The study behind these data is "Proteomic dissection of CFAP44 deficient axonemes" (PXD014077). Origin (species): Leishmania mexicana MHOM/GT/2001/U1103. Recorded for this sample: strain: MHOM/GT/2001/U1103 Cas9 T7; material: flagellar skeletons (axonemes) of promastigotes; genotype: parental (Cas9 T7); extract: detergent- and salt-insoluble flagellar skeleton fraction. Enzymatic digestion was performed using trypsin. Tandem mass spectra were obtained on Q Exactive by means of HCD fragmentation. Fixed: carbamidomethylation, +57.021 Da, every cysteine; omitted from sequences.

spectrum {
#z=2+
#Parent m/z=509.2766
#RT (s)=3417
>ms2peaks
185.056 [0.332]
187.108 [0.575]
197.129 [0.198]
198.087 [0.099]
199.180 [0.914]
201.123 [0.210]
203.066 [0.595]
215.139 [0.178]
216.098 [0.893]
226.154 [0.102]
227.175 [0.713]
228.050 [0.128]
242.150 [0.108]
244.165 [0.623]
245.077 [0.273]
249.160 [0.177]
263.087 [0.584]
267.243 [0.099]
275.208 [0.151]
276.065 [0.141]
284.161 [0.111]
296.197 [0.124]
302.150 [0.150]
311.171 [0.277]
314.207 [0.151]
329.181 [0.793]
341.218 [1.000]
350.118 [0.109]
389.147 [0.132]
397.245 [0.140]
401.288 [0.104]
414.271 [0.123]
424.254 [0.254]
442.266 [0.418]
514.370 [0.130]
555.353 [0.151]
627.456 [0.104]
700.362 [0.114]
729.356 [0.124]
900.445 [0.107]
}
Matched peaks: a2 (199.180); b2 (227.175); y2-H2O (245.077); y2 (263.087); b3-H2O (296.197); internal-ISQ-H2O (311.171); b3 (314.207); internal-ISQ (329.181); y3 (350.118); a4 (414.271); b4-H2O (424.254); b4 (442.266); b5 (555.353)
First choice: LISQLLSDE
Estimated confidence: very high
Modifications: none; Theoretical neutral mass: 1016.5390 Da; Mass error: -0.3 ppm; Source protein: Uncharacterized protein (LMXM_13_1360, E9APG0); Position in protein: 829-837; Observed mass: 1016.539 Da; Order not shown by the fragments: D8-E9
Looks chimeric with: ALRETEAELLLLR (3+), giving y3 (401.288); y4 (514.370); y5 (627.456); b6 (700.362); b8 (900.445)